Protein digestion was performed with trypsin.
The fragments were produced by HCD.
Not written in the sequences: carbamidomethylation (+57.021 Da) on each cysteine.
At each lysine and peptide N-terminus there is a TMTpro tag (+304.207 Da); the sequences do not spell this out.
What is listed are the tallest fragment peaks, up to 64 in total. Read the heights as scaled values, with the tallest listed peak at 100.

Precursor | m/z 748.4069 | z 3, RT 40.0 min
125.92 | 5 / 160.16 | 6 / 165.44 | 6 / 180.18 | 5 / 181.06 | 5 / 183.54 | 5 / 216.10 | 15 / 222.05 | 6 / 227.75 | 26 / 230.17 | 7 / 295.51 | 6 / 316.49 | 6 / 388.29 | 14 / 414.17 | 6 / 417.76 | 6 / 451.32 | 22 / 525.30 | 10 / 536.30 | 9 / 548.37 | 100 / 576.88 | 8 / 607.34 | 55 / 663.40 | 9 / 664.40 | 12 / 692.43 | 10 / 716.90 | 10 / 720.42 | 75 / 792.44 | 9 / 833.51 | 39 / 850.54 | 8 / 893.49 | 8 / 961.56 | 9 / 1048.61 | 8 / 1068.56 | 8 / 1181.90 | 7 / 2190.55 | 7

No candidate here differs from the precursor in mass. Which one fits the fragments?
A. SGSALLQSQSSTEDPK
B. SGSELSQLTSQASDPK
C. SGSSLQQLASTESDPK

Candidate A. Ion matches (b and y): 10 for A, 4 for B and 4 for C.

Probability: 99%
Fragment assignments: 451.32 (y1 +K) | 548.37 (y2 +P) | 663.40 (y3 +D) | 792.44 (y4 +E) | 893.49 (y5 +T) | 536.30 (b3 +SGS) | 607.34 (b4 +A) | 720.42 (b5 +L) | 833.51 (b6 +L) | 961.56 (b7 +Q) | 692.43 (a5) | 216.10 (internal QS)